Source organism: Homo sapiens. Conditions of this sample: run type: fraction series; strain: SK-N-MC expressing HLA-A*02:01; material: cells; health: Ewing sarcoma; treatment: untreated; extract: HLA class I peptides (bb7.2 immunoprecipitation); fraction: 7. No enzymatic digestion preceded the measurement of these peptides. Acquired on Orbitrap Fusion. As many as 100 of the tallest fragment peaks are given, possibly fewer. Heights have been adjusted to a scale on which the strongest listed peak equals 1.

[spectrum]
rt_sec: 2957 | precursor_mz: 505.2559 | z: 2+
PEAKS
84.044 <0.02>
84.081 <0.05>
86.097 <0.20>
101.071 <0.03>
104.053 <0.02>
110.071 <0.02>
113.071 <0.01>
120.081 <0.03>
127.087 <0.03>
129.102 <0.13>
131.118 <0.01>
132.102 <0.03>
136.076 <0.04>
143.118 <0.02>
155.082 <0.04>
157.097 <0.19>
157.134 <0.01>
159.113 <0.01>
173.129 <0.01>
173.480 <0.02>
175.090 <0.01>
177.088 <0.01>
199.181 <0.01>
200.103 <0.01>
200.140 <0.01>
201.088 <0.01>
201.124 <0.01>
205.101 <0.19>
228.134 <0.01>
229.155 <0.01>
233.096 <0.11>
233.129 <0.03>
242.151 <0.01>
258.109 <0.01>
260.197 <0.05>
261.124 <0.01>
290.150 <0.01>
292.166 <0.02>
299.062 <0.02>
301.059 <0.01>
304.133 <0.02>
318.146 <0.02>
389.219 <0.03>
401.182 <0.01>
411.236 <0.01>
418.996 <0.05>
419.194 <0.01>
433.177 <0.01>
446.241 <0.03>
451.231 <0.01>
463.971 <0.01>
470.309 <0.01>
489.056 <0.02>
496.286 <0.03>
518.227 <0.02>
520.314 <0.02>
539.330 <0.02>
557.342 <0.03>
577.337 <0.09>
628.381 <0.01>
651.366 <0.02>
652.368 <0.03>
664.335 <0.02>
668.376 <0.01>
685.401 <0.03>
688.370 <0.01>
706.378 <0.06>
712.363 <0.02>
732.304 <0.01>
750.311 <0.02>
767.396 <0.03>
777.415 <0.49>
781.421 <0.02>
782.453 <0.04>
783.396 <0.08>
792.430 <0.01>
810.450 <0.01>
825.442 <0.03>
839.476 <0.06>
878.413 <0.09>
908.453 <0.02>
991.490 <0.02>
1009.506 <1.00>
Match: TMAEGPYKI
Assignment confidence: near certain
Chemical formula: C45H72N10O14S
Bond coverage: 7 of 8
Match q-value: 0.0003
Species: Homo sapiens
Fragment ions: [(1009.506, "precursor"), (777.415, "y7"), (86.097, "immonium L/I"), (205.101, "a2"), (233.096, "b2"), (577.337, "y5"), (878.413, "b8"), (706.378, "y6"), (260.197, "y2"), (84.081, "immonium K-NH3"), (136.076, "immonium Y"), (132.102, "y1"), (389.219, "int. PYK"), (446.241, "int. GPYK"), (104.053, "immonium M"), (84.044, "immonium E-H2O"), (304.133, "b3"), (520.314, "y4"), (318.146, "int. GPY"), (908.453, "y8"), (750.311, "b7"), (688.370, "y6-H2O"), (433.177, "b4"), (258.109, "int. AEG"), (732.304, "b7-H2O")]